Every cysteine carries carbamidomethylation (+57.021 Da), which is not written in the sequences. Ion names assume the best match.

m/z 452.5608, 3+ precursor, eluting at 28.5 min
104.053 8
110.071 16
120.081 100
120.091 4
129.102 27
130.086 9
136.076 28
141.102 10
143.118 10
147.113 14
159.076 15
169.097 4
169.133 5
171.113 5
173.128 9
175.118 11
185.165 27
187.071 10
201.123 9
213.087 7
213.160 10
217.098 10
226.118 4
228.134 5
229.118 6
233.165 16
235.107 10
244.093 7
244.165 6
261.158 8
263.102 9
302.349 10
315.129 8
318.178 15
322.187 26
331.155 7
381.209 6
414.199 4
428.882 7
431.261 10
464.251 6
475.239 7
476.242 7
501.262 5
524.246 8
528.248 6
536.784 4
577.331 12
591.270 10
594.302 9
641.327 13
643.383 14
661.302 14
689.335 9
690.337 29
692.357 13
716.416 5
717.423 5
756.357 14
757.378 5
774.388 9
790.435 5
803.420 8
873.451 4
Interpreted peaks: imm. H at 110.071, imm. F at 120.081, a2 at 141.102, b2 at 169.097, y1 at 175.118, internal-GAV at 228.134, internal-DAG at 244.093, internal-DAGA at 315.129, y2 at 322.187, y5^2+ at 331.155, y12^3+ at 428.882, y9^2+ at 501.262, y4 at 524.246, y10^2+ at 536.784, y5 at 661.302, y6 at 774.388, y7 at 873.451
Proposed peptide: APDAGAVIHSDFR
P(correct): 0.99
PTMs: none; Share of listed intensity explained: 33%; Backbone bonds with an ion: 10 of 12; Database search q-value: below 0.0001; Source protein: Obg-like ATPase 1 (QR46_3360, A0A132NRB9); Species: Giardia duodenalis; Measured neutral mass: 1354.661 Da; Order taken from the database: G5-A6, S10-D11

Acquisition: Species sampled: Giardia duodenalis assemblage B. Sample conditions: strain: WBC6; material: trophozoites; genotype: wild type (untransfected); medium: modified TYI-S-33. Digestion of the proteins employed trypsin. Data were collected with HCD fragmentation on Q Exactive HF.